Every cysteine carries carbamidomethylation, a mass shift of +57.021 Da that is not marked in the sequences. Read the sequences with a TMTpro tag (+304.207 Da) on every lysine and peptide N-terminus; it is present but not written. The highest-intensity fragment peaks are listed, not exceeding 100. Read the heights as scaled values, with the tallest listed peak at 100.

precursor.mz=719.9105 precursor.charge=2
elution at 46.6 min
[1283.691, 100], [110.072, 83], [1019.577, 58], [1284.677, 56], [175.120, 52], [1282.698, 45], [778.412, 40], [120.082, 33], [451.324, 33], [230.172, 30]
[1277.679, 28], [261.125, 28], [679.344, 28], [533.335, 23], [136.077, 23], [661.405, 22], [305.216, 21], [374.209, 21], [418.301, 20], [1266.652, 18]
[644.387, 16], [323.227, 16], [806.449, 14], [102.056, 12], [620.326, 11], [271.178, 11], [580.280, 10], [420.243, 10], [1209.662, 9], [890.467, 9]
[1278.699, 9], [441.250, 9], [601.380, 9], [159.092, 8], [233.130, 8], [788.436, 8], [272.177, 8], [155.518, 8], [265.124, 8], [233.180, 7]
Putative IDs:
  DCVVPYLLR (almost certain, 98%)
Error: +6.2 ppm; Intensity explained: 31%; Cleavages seen: 5 of 8; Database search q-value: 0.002; Protein's organism: Mus musculus; Order not fixed by the main ion series: P5-L8
What each peak is: 136.077 immonium Y; 175.120 y1; 271.178 y2-NH3; 305.216 intact tag; 374.209 int. PYL; 420.243 b1; 580.280 b2; 661.405 y5; 679.344 b3; 778.412 b4; 1019.577 y8

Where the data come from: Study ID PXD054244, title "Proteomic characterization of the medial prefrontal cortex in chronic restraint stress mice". Derived from Mus musculus. Cleaved with trypsin. These spectra were measured on Orbitrap Fusion Lumos.